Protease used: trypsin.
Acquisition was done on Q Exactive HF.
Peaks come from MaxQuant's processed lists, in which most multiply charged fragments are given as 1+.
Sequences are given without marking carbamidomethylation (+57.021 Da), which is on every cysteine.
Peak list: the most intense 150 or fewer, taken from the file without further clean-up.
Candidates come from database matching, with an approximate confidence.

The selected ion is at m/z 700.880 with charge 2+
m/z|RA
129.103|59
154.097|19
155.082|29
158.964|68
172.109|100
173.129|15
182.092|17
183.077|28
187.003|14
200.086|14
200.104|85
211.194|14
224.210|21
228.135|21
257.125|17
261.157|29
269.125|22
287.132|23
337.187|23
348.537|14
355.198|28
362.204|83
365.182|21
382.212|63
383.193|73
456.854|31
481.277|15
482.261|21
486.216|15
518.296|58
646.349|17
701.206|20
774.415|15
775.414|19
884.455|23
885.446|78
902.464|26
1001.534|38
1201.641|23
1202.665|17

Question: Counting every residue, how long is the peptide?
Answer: The peptide is 13 residues long.

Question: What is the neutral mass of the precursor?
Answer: 1399.745 Da. Working: subtract the proton mass 1.00728 from the m/z, then multiply by 2.

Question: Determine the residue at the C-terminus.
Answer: Residue: lysine (K).

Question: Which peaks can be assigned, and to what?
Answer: 261.16 -> y2, 362.20 -> y3, 518.30 -> y5, 646.35 -> y6, 774.42 -> y7, 902.46 -> y8, 1001.53 -> y9, 1201.64 -> y11, 200.10 -> b2, 287.13 -> b3, 129.10 -> y1-H2O, 884.46 -> y8-H2O, 885.45 -> y8-NH3, 182.09 -> b2-H2O, 183.08 -> b2-NH3, 269.13 -> b3-H2O, 382.21 -> b4-H2O, 383.19 -> b4-NH3, 481.28 -> b5-H2O, 482.26 -> b5-NH3, 172.11 -> a2, 228.14 -> int. VQ, 257.13 -> int. QQ

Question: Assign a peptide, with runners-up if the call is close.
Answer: {"QASLVQQQGVTNK": 0.99}

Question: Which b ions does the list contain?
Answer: b2 and b3.